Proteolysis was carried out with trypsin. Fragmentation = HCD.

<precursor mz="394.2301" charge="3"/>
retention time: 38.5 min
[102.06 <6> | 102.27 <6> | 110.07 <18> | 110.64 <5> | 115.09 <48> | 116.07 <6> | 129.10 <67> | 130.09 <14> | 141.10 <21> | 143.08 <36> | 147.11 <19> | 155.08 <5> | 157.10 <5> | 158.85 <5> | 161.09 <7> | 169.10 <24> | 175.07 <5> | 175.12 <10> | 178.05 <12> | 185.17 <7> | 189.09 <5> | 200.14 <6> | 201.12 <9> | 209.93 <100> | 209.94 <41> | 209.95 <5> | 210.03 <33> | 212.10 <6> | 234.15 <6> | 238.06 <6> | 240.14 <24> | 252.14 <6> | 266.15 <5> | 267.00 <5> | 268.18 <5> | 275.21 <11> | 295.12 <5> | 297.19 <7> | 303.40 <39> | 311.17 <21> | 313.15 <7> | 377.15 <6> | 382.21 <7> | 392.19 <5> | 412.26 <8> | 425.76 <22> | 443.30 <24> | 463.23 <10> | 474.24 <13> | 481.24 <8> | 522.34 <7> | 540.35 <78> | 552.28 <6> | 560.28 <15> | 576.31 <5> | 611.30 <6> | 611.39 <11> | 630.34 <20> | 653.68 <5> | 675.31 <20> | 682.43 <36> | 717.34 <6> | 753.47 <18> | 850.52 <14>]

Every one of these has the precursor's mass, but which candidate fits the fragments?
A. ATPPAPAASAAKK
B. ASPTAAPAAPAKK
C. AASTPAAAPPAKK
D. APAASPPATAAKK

(C)
A count of matched b and y ions gives 2 for A, 5 for B, 10 for C and 5 for D.

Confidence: 99%
Peak assignments: 115.09 a2, 129.10 y1-H2O, 130.09 y1-NH3, 143.08 b2, 147.11 y1, 212.10 b3-H2O, 240.14 int PAA, 266.15 int APP, 275.21 y2, 297.19 int PAK, 311.17 int PAAA, 313.15 b4-H2O, 425.76 y9 2+, 443.30 y4, 481.24 b6-H2O, 540.35 y5, 552.28 b7-H2O, 611.39 y6, 682.43 y7, 753.47 y8, 850.52 y9